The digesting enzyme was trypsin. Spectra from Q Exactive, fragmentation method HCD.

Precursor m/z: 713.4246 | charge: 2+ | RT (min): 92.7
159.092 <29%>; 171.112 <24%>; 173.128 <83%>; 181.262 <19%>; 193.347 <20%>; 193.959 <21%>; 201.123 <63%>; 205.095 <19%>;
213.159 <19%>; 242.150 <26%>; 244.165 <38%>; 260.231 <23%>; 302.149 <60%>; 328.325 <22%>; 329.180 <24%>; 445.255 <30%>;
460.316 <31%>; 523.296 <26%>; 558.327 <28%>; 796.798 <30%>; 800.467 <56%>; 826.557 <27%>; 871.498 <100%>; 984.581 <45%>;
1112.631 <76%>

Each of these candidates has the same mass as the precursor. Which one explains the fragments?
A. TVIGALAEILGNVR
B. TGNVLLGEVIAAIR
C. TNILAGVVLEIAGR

(A)

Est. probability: 0.99
Peak annotations:
y4: 445.255
y5: 558.327
y7: 800.467
y8: 871.498
y9: 984.581
y11: 1112.631
b2: 201.123
a2: 173.128
internal IG: 171.112
internal VI: 213.159
internal IGA: 242.150